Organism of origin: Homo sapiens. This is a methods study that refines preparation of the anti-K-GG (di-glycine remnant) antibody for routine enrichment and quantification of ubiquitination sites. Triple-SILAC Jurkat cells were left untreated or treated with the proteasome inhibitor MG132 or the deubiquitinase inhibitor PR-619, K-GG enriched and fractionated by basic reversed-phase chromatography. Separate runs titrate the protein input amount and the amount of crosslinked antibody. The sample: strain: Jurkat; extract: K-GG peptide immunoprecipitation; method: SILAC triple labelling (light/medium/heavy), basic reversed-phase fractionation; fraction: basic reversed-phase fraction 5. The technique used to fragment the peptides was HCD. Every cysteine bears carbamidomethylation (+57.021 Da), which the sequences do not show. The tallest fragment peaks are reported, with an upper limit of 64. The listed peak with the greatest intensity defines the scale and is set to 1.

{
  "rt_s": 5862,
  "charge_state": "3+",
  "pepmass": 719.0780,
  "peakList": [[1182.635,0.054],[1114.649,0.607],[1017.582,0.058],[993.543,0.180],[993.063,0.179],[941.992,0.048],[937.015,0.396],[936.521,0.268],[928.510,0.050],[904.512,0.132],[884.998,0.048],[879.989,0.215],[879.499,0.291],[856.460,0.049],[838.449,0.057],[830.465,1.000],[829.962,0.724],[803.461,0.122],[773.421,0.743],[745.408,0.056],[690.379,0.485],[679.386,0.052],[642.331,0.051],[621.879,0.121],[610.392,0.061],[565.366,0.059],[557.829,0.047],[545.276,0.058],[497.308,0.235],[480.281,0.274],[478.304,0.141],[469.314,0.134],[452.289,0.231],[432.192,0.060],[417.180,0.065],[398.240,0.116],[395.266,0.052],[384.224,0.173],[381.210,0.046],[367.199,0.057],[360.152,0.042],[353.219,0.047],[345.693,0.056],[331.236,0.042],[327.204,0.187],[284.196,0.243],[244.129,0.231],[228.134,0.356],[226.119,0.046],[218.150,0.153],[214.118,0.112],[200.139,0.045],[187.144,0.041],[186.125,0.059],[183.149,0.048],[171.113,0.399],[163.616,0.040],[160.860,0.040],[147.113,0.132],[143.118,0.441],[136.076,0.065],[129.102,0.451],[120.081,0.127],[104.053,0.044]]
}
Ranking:
  GLLNVIGMDKPLTLPDFLAK - 0.99
Mods: none
Calculated monoisotopic mass: 2154.2122 Da
Precursor error: -0.0 ppm
Share of listed intensity explained: 85%
Protein's organism: Homo sapiens
Precursor neutral mass: 2154.212 Da
Order taken from the database: G1-L2, G7-M8, P11-L12, P15-D16
Peaks accounted for: imm M 104.053; imm F 120.081; y1-18 129.102; a2 143.118; y1 147.113; b2 171.113; internal NV-28 186.125; y2-18 200.139; internal NV 214.118; y2 218.150; internal LN 228.134; internal DK 244.129; b3 284.196; internal LNV 327.204; y3 331.236; y6^2+ 345.693; b4-17 381.210; internal NVIG 384.224; b4 398.240; internal IGMD 417.180; internal GMDK 432.192; a5 469.314; y4 478.304; b5-17 480.281; b5 497.308; y10^2+ 557.829; b6 610.392; y11^2+ 621.879; y12^2+ 679.386; y6 690.379; y14^2+ 773.421; y7 803.461; y15^2+ 829.962; b16-18^2+ 830.465; y16^2+ 879.499; y8 904.512; y17^2+ 936.521; y17^2+ isotope 937.015; y18^2+ 993.063; y10 1114.649